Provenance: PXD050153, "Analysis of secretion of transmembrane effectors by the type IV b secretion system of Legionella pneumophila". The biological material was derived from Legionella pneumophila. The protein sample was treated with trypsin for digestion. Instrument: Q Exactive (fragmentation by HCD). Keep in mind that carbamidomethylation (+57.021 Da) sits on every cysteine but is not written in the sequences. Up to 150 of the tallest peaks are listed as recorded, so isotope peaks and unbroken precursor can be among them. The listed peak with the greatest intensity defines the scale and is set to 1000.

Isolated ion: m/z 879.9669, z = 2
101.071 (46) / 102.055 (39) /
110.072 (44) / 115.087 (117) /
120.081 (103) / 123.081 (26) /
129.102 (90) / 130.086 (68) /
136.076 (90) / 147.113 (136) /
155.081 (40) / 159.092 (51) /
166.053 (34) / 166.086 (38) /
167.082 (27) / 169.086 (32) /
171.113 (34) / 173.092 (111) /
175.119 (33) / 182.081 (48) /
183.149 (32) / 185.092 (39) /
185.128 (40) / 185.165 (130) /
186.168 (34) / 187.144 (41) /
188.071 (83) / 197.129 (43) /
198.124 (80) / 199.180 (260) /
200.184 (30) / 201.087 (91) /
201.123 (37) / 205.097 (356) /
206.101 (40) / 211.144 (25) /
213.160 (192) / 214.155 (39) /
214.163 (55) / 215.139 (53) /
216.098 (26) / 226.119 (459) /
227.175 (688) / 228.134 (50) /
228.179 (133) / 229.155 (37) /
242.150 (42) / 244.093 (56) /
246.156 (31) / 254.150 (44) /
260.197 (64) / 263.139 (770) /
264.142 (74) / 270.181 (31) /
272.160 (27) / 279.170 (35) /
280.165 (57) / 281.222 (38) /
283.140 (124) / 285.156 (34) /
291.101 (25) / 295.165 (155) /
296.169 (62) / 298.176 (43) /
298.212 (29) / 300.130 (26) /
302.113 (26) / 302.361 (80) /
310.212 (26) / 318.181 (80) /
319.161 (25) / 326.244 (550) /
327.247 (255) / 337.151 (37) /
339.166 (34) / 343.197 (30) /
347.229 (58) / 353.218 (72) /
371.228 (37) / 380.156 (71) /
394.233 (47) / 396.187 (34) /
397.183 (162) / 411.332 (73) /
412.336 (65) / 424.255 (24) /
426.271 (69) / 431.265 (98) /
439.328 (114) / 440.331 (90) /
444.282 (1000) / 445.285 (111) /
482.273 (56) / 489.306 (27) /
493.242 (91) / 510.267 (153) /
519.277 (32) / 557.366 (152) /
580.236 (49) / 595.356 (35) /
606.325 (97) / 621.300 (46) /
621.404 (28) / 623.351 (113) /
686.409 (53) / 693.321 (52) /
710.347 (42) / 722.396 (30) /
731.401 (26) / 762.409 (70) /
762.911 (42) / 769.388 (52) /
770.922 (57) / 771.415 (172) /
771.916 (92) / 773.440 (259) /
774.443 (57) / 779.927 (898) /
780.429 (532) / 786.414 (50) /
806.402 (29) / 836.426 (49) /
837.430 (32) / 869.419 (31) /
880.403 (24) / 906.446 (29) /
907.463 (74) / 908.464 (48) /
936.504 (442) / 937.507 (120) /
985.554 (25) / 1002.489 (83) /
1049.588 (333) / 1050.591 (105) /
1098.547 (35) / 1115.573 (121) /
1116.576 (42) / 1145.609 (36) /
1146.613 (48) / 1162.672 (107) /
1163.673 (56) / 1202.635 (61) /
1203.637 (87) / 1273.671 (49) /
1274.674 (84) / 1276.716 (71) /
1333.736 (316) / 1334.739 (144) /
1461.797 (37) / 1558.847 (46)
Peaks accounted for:
y1 147.113
y2 260.197
y3 347.229
y4 444.282
y5 557.366
y6 686.409
y7 773.440
y8 936.504
y9 1049.588
y10 1162.672
y11 1276.716
y12 1333.736
y13 1461.797
y13^2+ 731.401
y14 1558.847
y14^2+ 779.927
b2 201.087
b7 710.347
y1-18 129.102
y1-17 130.086
y4-18 426.271
y13-18^2+ 722.396
y14-18^2+ 770.922
y14-17^2+ 771.415
b6-17 580.236
b7-17 693.321
b8-17 806.402
a2 173.092
internal IPS-18 280.165
internal PQG 283.140
internal GNL 285.156
internal IPS 298.176
internal QGN 300.130
internal PQGN 397.183
internal PQGNL 510.267
internal PQGNLL 623.351
imm Q 101.071
imm E 102.055
imm Y 136.076
y4 13C 445.285
y14-17^2+ 13C 771.916
y7 13C 774.443
y14^2+ 13C 780.429
y8 13C 937.507
y9 13C 1050.591
y10 13C 1163.673
y12 13C 1334.739
Match: AEPQGNLLYSEIPSIK
Reliability: 99%
Other contenders: n/a
Theoretical neutral mass: 1757.9200 Da
Error: -0.4 ppm
Explained intensity: 45%
Bond coverage: 14 of 15
Order taken from the database: A1-E2